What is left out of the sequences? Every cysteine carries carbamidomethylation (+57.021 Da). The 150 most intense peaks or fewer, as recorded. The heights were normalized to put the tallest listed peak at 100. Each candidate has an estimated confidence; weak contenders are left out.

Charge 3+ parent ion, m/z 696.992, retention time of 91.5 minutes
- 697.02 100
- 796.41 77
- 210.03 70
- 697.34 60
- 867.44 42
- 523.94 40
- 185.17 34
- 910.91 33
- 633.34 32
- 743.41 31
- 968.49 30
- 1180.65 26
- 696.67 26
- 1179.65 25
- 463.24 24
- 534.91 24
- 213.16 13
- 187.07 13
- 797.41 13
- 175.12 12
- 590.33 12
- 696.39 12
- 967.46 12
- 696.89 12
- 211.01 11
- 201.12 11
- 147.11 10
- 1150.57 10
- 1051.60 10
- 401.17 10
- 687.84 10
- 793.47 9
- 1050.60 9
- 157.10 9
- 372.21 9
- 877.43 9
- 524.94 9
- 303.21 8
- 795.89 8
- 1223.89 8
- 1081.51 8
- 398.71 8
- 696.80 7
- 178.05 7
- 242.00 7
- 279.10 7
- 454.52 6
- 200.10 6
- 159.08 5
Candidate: ADVDYGTAEAQTAYGICGVK
Posterior probability: 0.90
Next best: none found
Modifications: only the fixed ones
Monoisotopic mass: 2087.9470 Da
Cleavages seen: 9 of 19
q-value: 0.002
Residues whose order the peaks leave open: A1-D2, V3-D4, Y5-Q11, G15-I16, G18-V19
Fragment annotation:
y1 147.11
a2 159.08
b2 187.07
y3 303.21
y7 2+ 398.71
b4 401.17
y4 463.24
y6 633.34
y7 796.41
y7 iso1 797.41
y8 867.44
y9 968.49
y11-NH3 1150.57

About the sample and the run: Proteolytic enzyme: trypsin. Measurements were performed with Q Exactive as the instrument.